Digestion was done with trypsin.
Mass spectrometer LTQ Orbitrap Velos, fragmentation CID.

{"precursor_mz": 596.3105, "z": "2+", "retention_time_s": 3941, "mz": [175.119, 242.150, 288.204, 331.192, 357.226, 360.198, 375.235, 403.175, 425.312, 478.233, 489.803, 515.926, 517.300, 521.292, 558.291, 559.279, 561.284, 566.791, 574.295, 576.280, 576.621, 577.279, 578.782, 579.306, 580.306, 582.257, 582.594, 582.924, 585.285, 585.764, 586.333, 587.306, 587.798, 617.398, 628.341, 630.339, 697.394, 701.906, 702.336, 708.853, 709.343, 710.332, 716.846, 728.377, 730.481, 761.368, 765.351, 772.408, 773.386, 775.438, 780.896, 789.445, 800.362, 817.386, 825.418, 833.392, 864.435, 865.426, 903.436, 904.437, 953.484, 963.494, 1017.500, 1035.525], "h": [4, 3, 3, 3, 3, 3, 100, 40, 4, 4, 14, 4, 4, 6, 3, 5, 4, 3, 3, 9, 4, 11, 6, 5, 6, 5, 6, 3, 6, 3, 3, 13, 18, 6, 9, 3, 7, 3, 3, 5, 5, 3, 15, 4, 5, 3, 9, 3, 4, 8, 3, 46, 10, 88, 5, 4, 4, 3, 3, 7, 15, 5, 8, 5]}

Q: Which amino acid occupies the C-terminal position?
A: The residue is arginine (R).

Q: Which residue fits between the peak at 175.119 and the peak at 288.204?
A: The residue mass of leucine or isoleucine (L/I) is 113.084, which matches the gap of 113.085.

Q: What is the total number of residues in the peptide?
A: Its length is 10 residues.

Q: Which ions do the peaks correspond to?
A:
* 175.119 = y1
* 288.204 = y2
* 375.235 = y3
* 789.445 = y7
* 403.175 = b3
* 817.386 = b7
* 1017.500 = b9
* 357.226 = y3-H2O
* 800.362 = b7-NH3
* 587.306 = precursor-H2O^2
* 587.798 = precursor-NH3^2

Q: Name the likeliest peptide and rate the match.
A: RMDSVLDSLR
Certainty: 0.98
Next best: none close